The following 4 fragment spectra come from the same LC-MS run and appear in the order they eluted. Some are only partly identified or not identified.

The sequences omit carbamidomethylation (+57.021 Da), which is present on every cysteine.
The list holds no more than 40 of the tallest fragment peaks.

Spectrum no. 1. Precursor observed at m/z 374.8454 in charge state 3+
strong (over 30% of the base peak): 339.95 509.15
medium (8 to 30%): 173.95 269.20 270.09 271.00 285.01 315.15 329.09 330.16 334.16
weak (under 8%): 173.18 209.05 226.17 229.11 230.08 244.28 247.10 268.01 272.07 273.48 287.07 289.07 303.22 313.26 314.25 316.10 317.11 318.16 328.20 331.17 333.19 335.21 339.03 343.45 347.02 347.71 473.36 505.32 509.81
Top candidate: unidentified

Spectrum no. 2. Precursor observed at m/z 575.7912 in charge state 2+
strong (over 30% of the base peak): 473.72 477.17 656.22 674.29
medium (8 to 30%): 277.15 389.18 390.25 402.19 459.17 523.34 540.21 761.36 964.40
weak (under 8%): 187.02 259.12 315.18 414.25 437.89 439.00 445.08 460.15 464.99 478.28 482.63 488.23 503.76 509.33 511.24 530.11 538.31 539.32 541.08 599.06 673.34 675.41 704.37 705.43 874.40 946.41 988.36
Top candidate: no confident match

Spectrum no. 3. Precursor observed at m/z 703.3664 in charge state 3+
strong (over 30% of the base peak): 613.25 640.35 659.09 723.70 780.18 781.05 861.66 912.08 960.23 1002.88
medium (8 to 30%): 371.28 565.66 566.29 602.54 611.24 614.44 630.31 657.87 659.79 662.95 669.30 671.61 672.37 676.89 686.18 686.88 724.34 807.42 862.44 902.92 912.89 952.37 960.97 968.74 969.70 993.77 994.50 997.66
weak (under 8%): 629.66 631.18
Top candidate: unknown

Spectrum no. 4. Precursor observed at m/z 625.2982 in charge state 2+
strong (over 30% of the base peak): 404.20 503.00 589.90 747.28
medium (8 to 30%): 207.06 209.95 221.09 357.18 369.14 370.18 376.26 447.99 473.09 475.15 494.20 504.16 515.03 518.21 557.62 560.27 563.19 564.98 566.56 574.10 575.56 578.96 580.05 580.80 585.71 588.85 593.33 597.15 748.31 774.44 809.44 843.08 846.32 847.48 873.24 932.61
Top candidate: no confident match

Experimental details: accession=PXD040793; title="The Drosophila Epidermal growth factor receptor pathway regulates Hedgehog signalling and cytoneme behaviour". Sample source (organism): Drosophila melanogaster. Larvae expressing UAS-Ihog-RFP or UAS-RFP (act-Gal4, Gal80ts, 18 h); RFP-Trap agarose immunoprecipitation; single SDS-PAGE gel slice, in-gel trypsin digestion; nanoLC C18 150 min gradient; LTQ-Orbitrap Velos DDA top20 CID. Sample conditions: material: whole larvae; genotype: act-Gal4, Gal80ts > UAS-RFP; treatment: RFP-Trap pull-down of RFP alone (control); time: 18 h transgene expression; extract: RFP-Trap immunoprecipitate. For digestion, trypsin was used. For these measurements the instrument was LTQ Orbitrap Velos and fragmentation was done by CID. The fragment scans are low resolution (about ±0.5 m/z).